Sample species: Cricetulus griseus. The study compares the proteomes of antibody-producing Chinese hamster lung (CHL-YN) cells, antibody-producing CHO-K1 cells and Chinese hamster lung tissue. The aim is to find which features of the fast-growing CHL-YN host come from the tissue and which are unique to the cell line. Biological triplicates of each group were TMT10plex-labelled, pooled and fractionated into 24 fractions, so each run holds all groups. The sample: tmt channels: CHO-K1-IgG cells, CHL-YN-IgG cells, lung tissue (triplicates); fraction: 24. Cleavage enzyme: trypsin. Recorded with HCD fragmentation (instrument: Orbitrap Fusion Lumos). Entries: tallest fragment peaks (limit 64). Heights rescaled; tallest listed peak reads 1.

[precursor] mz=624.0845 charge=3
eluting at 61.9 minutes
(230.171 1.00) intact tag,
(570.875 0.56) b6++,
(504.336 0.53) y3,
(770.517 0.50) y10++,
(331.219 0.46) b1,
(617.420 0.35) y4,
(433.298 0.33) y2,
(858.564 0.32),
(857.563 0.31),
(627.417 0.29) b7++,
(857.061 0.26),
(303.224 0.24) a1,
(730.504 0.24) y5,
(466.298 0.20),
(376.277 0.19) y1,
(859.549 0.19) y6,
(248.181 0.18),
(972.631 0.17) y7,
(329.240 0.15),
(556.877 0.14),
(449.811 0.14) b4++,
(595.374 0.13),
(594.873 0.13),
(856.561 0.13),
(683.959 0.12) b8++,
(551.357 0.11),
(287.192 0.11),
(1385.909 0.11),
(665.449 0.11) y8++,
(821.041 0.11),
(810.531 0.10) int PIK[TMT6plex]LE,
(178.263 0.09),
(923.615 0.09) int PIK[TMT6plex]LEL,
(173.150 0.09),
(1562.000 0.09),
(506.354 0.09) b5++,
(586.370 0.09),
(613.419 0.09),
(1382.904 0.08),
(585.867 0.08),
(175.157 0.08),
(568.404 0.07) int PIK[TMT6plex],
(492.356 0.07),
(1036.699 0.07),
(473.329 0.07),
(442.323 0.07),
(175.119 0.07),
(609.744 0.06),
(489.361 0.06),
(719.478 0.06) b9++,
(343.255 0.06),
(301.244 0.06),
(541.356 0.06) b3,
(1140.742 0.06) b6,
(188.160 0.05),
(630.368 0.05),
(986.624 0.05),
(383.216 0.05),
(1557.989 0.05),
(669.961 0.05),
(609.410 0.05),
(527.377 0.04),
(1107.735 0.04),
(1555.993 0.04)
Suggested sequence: [TMT6plex]-TPIK[TMT6plex]LELIAGK[TMT6plex] (secure)
Chemical formula: C79[13C]12H159N16[15N]3O21; Calculated monoisotopic mass: 1869.2272 Da; Precursor mass error: +2.4 ppm; Cleavages seen: 9 of 10; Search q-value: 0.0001; Observed mass: 1869.232 Da